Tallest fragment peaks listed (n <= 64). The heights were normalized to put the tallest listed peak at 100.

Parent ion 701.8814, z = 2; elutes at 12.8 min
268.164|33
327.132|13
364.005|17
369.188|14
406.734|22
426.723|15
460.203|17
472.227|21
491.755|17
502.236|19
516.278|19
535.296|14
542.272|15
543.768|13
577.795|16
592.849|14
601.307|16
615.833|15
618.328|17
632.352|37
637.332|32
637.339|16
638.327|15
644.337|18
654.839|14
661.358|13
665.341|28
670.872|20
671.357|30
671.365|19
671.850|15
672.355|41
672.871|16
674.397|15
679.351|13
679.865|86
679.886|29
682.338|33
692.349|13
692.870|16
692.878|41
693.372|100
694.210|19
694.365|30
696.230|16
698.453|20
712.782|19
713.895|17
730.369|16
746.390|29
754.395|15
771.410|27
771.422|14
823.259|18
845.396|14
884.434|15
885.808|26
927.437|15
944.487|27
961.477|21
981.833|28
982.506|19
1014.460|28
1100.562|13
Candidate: ATLRNTNPNFVR (0.99)
Precursor error: +0.4 ppm
Backbone bonds with an ion: 6 of 11
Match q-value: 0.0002
Precursor neutral mass: 1401.748 Da
Order not shown by the fragments: A1-T2, L3-R4, N5-T6, F10-R12
Annotation:
mz,ion
268.164,b3-H2O
491.755,b9^2+
535.296,y4
615.833,y10^2+
632.352,y5
692.878,parent-H2O^2+
693.372,parent-NH3^2+
746.390,y6
754.395,b7-NH3
771.410,b7
961.477,y8
982.506,b9
1100.562,y9-NH3

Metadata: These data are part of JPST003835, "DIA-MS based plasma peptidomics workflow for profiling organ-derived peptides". Sample source (organism): Mus musculus. Conditions of this sample: material: cerebellum; extract: endogenous peptide extract. The peptides went into the measurement without being digested by a protease. For these measurements the instrument was timsTOF HT.